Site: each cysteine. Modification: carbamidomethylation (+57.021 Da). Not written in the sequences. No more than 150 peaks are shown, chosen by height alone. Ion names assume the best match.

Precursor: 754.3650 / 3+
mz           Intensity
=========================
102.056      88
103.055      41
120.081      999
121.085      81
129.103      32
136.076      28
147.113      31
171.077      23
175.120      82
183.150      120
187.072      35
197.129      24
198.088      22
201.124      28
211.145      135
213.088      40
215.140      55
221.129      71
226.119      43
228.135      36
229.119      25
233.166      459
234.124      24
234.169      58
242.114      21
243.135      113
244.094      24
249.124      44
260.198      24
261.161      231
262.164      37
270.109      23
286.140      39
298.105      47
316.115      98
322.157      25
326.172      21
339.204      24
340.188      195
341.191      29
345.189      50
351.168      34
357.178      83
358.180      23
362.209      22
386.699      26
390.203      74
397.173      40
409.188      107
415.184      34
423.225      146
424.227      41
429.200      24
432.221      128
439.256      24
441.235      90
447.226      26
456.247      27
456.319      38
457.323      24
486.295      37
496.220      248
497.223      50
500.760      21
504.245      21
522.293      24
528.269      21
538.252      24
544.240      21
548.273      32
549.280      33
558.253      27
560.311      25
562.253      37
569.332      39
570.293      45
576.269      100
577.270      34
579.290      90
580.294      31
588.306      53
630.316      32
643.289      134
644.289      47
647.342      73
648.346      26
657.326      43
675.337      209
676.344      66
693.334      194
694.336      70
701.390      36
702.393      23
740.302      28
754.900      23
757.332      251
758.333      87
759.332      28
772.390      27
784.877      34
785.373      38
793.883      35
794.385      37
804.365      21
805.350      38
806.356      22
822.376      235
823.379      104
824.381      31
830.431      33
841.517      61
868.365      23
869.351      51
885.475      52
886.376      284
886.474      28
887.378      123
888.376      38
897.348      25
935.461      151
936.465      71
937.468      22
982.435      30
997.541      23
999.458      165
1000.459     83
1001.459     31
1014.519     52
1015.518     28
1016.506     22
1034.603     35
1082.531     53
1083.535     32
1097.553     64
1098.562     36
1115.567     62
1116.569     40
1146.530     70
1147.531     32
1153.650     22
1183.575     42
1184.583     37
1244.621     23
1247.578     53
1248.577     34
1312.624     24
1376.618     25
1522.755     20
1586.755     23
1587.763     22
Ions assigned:
- 120.081: imm(F)
- 233.166: a2
- 886.376: y7
- 757.332: y6
- 496.220: y4
- 822.376: y7-CH4SO
- 261.161: b2
- 675.337: b6
- 340.188: int PLE
- 693.334: y6-CH4SO
- 999.458: y8
- 935.461: y8-CH4SO
- 211.145: int PL
- 643.289: y5
- 432.221: y4-CH4SO
- 887.378: y7 isotope
- 183.150: int PL-CO
- 243.135: int LE
- 409.188: y3
- 823.379: y7-CH4SO isotope
- 576.269: b5
- 316.115: int EGE
- 441.235: int PLET
- 579.290: y5-CH4SO
- 102.056: imm(E)
- 758.333: y6 isotope
- 1000.459: y8 isotope
- 357.178: int LEN
- 175.120: y1
- 121.085: imm(F) isotope
- 390.203: b3
- 647.342: a6
- 936.465: y8-CH4SO isotope
- 221.129: int TF-CO
- 694.336: y6-CH4SO isotope
- 1146.530: y9
- 676.344: b6 isotope
- 1097.553: b10-H2O
- 1115.567: b10
- 234.169: a2 isotope
- 215.140: int LE-CO
- 1247.578: y10
- 588.306: int PLETF
- 1082.531: y9-CH4SO
- 885.475: b8
- 1014.519: b9
- 869.351: y7-NH3
- 345.189: y3-CH4SO
- 497.223: y4 isotope
- 298.105: int EGE-H2O
- 644.289: y5 isotope
- 249.124: int TF
- 657.326: b6-H2O
- 1183.575: y10-CH4SO
- 1116.569: b10 isotope
- 286.140: int GEV
- 888.376: y7 2nd isotope
- 785.373: y13-NH3++
- 262.164: b2 isotope
- 1184.583: y10-CH4SO isotope
- 794.385: y13++ isotope
- 701.390: int PLETFL
- 1098.562: b10-H2O isotope
- 187.072: int EG
- 793.883: y13++
- 1248.577: y10 isotope
- 784.877: y13-H2O++
- 577.270: b5 isotope
- 415.184: int EGEV
- 1147.531: y9 isotope
- 548.273: a5
- 1083.535: y9-CH4SO isotope
- 824.381: y7-CH4SO 2nd isotope
- 1001.459: y8 2nd isotope
- 580.294: y5-CH4SO isotope
- 982.435: y8-NH3
- 341.191: int PLE isotope
- 201.124: int EV-CO
- 740.302: y6-NH3
- 759.332: y6 2nd isotope
- 886.474: b8 isotope
- 1015.518: b9 isotope
- 558.253: b5-H2O
- 772.390: b7
- 648.346: a6 isotope
- 447.226: b4
- 322.157: y2
- 229.119: int EV
- 1376.618: y11
- 197.129: int VP
- 439.256: int EVPL
- 244.094: int EN
- 429.200: int LEGE
- 1312.624: y11-CH4SO
- 1244.621: b11-H2O
- 868.365: y7-H2O
- 358.180: int LEN isotope
- 1586.755: y13
- 702.393: int PLETFL isotope
- 362.209: a3
- 1587.763: y13 isotope
- 937.468: y8-CH4SO 2nd isotope
- 326.172: int EVP
- 504.245: int FLEN
- 1522.755: y13-CH4SO
Sequence: FLEGEVPLETFLENFSSM[Oxidation]R (prob. 0.99)
Mass error: +0.4 ppm
Intensity explained: 85%
Bond coverage: 17 of 18
Measured neutral mass: 2260.073 Da

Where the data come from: Sample species: Homo sapiens. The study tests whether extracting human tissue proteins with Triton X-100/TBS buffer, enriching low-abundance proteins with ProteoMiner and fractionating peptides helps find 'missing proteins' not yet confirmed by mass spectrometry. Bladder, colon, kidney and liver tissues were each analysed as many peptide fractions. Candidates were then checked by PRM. Peptides were generated by digestion with trypsin. Fragment ions were generated by HCD.